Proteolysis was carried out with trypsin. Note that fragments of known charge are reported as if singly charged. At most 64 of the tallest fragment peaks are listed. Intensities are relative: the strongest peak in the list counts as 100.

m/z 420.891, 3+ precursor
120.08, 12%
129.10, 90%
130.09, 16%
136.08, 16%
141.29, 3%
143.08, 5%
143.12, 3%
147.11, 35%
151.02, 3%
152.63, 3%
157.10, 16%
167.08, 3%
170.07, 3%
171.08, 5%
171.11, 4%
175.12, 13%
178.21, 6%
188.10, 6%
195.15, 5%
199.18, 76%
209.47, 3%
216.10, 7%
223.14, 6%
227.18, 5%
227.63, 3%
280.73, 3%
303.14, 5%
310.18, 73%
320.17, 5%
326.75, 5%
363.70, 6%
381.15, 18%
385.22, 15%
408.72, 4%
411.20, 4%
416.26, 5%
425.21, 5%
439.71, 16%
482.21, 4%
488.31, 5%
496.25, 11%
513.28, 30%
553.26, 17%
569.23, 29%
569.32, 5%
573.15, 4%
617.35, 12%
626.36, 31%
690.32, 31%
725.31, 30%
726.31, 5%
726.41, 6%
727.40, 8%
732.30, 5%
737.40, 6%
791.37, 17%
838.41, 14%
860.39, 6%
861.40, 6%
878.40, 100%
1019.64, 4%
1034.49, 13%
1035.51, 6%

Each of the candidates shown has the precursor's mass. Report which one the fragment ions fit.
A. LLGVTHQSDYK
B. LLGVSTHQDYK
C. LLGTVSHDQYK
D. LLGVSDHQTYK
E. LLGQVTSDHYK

Candidate B. Matched b and y ions: 7 for A, 10 for B, 6 for C, 7 for D and 5 for E.

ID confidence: high, 99%
Fragment ions: [(129.10, "y1-H2O"), (130.09, "y1-NH3"), (136.08, "immonium Y"), (143.12, "int LG-CO"), (147.11, "y1"), (157.10, "int GV"), (171.11, "int LG"), (199.18, "a2"), (227.18, "b2"), (310.18, "y2"), (381.15, "int HQD"), (425.21, "y3"), (439.71, "y7^2+"), (553.26, "y4"), (690.32, "y5"), (791.37, "y6"), (860.39, "y7-H2O"), (861.40, "y7-H2O 13C"), (878.40, "y7"), (1034.49, "y9")]